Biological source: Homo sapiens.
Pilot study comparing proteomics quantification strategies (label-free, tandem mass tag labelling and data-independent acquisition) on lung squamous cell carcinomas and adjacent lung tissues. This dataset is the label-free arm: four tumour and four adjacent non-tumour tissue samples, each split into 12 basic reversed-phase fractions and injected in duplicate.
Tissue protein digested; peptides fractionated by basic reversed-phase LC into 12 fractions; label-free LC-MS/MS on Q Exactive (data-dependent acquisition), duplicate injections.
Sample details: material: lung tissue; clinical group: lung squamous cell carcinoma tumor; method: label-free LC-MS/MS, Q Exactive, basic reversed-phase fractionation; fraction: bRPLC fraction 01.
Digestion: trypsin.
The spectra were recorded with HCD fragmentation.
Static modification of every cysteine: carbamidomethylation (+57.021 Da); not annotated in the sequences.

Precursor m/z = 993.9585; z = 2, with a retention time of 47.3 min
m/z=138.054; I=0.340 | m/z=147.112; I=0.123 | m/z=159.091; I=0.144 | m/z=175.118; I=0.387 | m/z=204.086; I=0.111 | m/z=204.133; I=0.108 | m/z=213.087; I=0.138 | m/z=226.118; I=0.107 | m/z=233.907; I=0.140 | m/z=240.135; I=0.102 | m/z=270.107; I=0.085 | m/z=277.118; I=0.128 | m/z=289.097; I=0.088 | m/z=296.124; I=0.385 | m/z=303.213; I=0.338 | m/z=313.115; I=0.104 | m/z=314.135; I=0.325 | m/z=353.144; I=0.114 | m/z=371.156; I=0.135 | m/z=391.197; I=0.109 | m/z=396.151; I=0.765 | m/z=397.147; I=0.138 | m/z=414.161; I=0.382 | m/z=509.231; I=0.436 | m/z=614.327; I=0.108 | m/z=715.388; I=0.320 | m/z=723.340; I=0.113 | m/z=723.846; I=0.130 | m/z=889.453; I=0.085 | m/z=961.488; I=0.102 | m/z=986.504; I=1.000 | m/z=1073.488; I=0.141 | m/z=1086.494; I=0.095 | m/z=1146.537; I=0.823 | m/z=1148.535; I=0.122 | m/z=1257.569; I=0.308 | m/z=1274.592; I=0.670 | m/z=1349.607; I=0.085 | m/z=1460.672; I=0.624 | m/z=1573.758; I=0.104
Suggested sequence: [Carbamyl]-GPDTLWQCPSSPWEKR
Confidence: 99%
Modified residues: carbamylation on the N-terminus | Monoisotopic mass: 1985.9054 Da | Precursor mass error: -1.5 ppm | Bond coverage: 10 of 15 | Taxon: Homo sapiens | Observed mass: 1985.902 Da
Ion assignments: y1 (175.118) | y2 (303.213) | y5 (715.388) | y7 (889.453) | y8 (986.504) | y9 (1146.537) | y10 (1274.592) | y11 (1460.672) | y12 (1573.758) | b3 (313.115) | b4 (414.161) | y10-NH3 (1257.569) | b4-H2O (396.151) | b5-H2O (509.231) | int(PD) (213.087) | int(QC) (289.097) | int(PDT-H2O) (296.124) | int(PDT) (314.135) | immonium W (159.091)